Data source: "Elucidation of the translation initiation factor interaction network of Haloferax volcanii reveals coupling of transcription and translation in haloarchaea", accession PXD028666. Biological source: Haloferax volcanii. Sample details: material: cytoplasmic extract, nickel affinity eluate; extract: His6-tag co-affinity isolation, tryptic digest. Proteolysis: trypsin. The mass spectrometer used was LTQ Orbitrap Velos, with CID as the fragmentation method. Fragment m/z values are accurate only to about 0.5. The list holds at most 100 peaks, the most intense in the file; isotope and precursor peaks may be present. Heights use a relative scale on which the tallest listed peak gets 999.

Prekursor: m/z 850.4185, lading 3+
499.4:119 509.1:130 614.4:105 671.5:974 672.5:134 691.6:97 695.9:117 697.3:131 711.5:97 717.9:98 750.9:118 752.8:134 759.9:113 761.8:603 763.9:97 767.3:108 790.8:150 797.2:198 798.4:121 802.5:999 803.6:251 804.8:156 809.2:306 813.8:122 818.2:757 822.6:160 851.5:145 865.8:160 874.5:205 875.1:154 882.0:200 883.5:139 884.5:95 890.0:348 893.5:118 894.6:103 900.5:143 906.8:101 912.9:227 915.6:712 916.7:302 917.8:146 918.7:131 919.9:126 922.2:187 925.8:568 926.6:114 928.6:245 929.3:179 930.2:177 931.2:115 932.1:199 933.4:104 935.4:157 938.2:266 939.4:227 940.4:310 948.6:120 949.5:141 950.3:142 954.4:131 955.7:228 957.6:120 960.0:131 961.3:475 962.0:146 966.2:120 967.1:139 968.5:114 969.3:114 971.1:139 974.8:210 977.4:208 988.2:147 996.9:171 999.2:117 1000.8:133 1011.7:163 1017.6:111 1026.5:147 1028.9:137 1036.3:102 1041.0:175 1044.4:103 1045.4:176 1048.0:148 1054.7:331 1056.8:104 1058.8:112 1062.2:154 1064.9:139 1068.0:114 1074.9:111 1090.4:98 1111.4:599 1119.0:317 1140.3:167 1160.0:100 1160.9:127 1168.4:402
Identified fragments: 499.4 [y5], 614.4 [y6 +D], 671.5 [y7 +G], 802.5 [y8 +M], 915.6 [y9 +L], 797.2 [y14++], 890.0 [y16++ +AD], 925.8 [y17++ +A], 961.3 [y18++ +A], 996.9 [y19++ +A], 1119.0 [y21++ +ED], 1168.4 [y22++ +V], 957.6 [b10], 761.8 [b14++], 818.2 [b15++ +I], 940.4 [b17++ +LM], 1111.4 [b21++], 809.2 [b15-H2O++], 672.5 [y7 M+1], 803.6 [y8 M+1], 916.7 [y9 M+1]
ID: ITVEDAAAADRM[Oxidation]FNILMGDAVGPR (prob. 99%)
Calculated mass: 2548.2414 Da
Precursor error: -3.0 ppm
Bonds covered: 14 of 23
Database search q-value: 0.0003
Species: Haloferax volcanii